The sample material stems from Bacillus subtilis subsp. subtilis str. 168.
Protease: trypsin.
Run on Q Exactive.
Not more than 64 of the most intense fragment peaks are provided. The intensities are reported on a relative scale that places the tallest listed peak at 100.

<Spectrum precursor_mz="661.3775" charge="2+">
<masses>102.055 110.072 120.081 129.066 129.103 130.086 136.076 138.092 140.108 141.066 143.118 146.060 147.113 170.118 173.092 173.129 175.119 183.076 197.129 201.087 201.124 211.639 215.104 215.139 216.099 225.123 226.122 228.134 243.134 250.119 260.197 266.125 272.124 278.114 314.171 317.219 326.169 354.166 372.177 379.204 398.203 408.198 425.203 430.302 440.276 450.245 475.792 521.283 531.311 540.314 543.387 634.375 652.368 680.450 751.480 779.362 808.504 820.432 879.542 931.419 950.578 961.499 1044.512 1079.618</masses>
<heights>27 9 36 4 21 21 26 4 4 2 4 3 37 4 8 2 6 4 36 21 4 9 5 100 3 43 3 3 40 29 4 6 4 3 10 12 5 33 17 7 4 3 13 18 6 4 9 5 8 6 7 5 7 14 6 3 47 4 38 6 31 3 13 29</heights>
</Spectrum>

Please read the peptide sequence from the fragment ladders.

With a charge of 2+, the precursor at m/z 661.3775 amounts to 1320.740 Da as a neutral molecule.

We read the y series from the C-terminus, starting from water plus a proton (19.018):
y1 147.113: +128.095 = K
y2 260.197: +113.084 = L/I
y3 317.219: +57.022 = G
y4 430.302: +113.083 = L/I
y5 543.387: +113.085 = L/I
y6 680.450: +137.063 = H
y7 751.480: +71.030 = A
y8 808.504: +57.024 = G
y9 879.542: +71.038 = A
y10 950.578: +71.036 = A
y11 1079.618: +129.040 = E
From: last y ion; to: whole peptide (MH+); difference: 242.13 = maybe E + L/I, or K + N; order not shown

b series read N-terminus first; origin at a proton (1.007):
b2 243.134: +242.127 = maybe E + L/I, or K + N; order not shown
b3 372.177: +129.043 = E
b(n) 779.362: +407.185 = a stretch of undetermined residues

Putting the steps together: <242.127>EAAGAHLLGLK. This is not a full sequence. L is written for L/I.

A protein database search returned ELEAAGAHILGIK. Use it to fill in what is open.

EL accounts for the 242.127 gap (calc. 242.127).
The whole peptide comes to 1320.740 Da, against 1320.740 measured.

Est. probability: 0.99
Peak labels: a_2 = 215.139, y_8 = 808.504, b_2-H2O = 225.123, b_2 = 243.134, y_9 = 879.542, y_1 = 147.113, b_3-H2O = 354.166, y_10 = 950.578, y_11 = 1079.618, a_1 = 102.055, y_1-H2O = 129.103, y_1-NH3 = 130.086, internal-EA = 201.087, y_4 = 430.302, b_3 = 372.177, y_6 = 680.450, b_4-H2O = 425.203, y_3 = 317.219, internal-LEA = 314.171, y_10++ = 475.792, imm H = 110.072, y_11-H2O++ = 531.311, internal-EA-CO = 173.092, y_5 = 543.387, parent-H2O++ = 652.368, y_9++ = 440.276, internal-GAH = 266.125, y_7 = 751.480, y_11++ = 540.314, internal-EAA = 272.124, internal-AG = 129.066, internal-EA-H2O = 183.076, y_2 = 260.197, b_8 = 779.362